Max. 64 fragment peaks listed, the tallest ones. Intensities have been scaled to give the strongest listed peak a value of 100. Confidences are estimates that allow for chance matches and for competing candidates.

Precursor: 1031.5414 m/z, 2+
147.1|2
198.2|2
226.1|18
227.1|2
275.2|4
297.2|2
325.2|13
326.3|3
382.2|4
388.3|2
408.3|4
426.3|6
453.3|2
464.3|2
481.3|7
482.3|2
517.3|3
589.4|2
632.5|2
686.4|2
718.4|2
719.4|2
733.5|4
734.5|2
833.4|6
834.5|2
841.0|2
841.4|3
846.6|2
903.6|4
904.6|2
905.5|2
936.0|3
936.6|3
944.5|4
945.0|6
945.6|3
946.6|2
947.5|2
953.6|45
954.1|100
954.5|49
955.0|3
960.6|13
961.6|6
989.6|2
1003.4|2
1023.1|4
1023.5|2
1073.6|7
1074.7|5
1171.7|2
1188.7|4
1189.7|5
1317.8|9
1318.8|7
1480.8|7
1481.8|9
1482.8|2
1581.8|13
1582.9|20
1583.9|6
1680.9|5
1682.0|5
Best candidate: GVPQVTYEDIGGLTDEIKK
Probability: 99%
Chemical formula: C91H148N22O32; Theoretical neutral mass: 2061.0630 Da; Precursor mass error: +2.5 ppm; Intensity explained: 39%; Bond coverage: 15 of 18; From protein: AAA family ATPase, CDC48 subfamily (Nmar_0101, A9A140); Protein positions: 170-188; Taxon: Nitrosopumilus maritimus
Assigned peaks: y1 +K = 147.1, y2 +K = 275.2, y3 +I = 388.3, y4 +E = 517.3, y5 +D = 632.5, y6 +T = 733.5, y8 +GL = 903.6, y9 +G = 960.6, y10 +I = 1073.6, y11 +D = 1188.7, y12 +E = 1317.8, y13 +Y = 1480.8, y14 +T = 1581.8, y15 +V = 1680.9, y15++ = 841.0, y17++ +PQ = 953.6, b4 = 382.2, b5 +V = 481.3, b9 = 989.6, y11-NH3 = 1171.7, y17-H2O++ = 944.5, b5-NH3 = 464.3, a3 = 226.1, a5 = 453.3, b5 13C = 482.3, y6 13C = 734.5, y8 13C = 904.6, y12 13C = 1318.8, y15 13C = 1682.0

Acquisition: Derived from Nitrosopumilus maritimus SCM1. The sample: strain: SCM1; material: whole cells; medium: trace metal clean medium with 1 mM ammonia. Enzyme: trypsin. The mass spectrometer used for acquisition was Orbitrap Fusion. MS2 resolution: low (0.5 m/z tolerance).